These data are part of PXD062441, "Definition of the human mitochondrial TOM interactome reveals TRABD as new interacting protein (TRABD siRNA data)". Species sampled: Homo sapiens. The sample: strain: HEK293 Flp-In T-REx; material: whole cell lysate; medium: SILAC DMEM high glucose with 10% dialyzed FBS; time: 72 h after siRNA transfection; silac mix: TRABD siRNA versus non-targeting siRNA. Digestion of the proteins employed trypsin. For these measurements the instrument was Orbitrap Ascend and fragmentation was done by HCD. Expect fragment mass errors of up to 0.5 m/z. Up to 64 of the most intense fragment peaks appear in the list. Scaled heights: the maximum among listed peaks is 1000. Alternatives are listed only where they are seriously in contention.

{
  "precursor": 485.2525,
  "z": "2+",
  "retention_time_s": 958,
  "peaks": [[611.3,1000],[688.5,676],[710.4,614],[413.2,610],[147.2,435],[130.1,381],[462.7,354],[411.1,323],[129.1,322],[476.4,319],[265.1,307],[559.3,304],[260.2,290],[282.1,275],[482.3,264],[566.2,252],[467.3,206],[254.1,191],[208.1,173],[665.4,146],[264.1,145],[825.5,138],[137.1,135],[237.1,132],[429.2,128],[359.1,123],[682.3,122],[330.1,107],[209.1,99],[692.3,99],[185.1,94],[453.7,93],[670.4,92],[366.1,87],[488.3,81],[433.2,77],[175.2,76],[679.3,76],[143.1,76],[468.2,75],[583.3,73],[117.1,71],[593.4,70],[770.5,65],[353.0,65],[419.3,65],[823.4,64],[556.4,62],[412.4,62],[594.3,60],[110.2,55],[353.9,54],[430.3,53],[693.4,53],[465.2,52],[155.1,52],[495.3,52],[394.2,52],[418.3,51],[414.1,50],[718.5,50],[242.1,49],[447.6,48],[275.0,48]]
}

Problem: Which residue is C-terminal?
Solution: Lysine (K)

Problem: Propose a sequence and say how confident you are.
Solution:
1. (+57.02)-SHEAEVLK | 90%

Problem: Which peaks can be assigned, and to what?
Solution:
147.2: y1 +K
260.2: y2 +L
488.3: y4 +EV
559.3: y5 +A
688.5: y6 +E
825.5: y7 +H
413.2: y7++
282.1: b2 +(+57.02)-SH
411.1: b3 +E
482.3: b4 +A
611.3: b5 +E
710.4: b6 +V
823.4: b7 +L
129.1: y1-H2O
670.4: y6-H2O
264.1: b2-H2O
394.2: b3-NH3
593.4: b5-H2O
692.3: b6-H2O
117.1: a1
254.1: a2
583.3: a5
682.3: a6
476.4: parent-H2O++
110.2: H immonium
693.4: b6-H2O iso1

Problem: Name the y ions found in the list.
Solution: y1, y2, y4, y5, y6 and y7.